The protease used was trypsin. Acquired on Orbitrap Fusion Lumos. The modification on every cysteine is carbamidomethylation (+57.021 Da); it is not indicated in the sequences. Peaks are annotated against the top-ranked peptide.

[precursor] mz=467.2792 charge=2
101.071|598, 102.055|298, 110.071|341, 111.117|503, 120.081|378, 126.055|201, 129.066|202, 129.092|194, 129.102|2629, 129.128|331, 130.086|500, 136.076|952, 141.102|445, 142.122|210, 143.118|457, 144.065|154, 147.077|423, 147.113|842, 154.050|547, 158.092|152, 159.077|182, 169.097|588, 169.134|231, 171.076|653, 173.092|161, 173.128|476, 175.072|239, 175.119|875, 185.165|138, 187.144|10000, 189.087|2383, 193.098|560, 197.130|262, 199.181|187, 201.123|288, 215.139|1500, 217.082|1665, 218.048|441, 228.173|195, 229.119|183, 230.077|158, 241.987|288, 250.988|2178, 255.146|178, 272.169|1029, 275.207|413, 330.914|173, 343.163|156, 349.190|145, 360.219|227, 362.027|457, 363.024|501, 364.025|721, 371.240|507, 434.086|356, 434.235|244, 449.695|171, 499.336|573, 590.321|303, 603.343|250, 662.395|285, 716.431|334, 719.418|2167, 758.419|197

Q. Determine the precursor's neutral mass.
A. By the relation M = (m/z − 1.00728) × 2, M is 932.544 Da.

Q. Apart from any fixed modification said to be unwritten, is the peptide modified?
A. Nope.

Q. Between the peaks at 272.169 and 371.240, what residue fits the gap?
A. Peak-to-peak difference 99.071; matches valine (V), residue mass 99.068.

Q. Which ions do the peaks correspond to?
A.
175.119 → y1+
272.169 → y2+
371.240 → y3+
499.336 → y4+
719.418 → y6+
360.219 → y6++
215.139 → b2+
662.395 → b6+
158.092 → y1-NH3+
255.146 → y2-NH3+
197.130 → b2-H2O+
187.144 → a2+
228.173 → int(KV)
349.190 → int(GYK)
136.076 → imm. Y

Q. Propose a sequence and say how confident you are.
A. {"TIGYKVPR": "confident, 98%"}

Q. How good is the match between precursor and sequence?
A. Calculated m/z 467.2795 implies an error of -0.5 ppm.